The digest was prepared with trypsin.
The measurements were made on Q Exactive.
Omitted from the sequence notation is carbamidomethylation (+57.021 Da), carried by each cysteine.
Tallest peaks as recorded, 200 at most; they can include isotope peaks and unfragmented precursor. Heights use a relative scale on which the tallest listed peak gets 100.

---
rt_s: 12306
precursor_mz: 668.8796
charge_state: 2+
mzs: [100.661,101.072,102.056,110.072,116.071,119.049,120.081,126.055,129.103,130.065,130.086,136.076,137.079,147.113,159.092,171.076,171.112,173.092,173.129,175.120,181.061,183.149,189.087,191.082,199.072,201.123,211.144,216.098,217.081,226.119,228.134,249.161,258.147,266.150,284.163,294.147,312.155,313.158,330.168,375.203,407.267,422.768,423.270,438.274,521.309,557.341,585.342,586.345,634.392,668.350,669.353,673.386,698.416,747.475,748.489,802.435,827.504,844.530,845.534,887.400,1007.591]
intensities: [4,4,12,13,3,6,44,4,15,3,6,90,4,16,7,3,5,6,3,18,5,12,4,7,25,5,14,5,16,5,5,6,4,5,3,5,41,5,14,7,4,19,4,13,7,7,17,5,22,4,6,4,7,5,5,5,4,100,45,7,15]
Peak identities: y1 at 147.113, y3 at 407.267, y4 at 521.309, y5 at 634.392, y6 at 747.475, y7 at 844.530, y7^2+ at 422.768, y8 at 1007.591, b2 at 217.081, b3 at 330.168, y1-H2O at 129.103, y1-NH3 at 130.086, y7-NH3 at 827.504, b2-H2O at 199.072, b3-H2O at 312.155, a1 at 102.056, a2 at 189.087, SL-CO internal at 173.129, PL-CO internal at 183.149, SL internal at 201.123, PL internal at 211.144, LN internal at 228.134, LNF internal at 375.203, PLLN internal at 438.274, PLLNF internal at 585.342, F immonium at 120.081, Y immonium at 136.076, Y immonium M+1 at 137.079, b3-H2O M+1 at 313.158, y7^2+ M+1 at 423.270, PLLNF internal M+1 at 586.345, y7 M+1 at 845.534
Assignment: ESLYPLLNFLK
Match probability: 99%
Mods: none | Elemental formula: C65H101N13O17 | Theoretical neutral mass: 1335.7438 Da | Mass error: +0.6 ppm | Cleavages seen: 8 of 10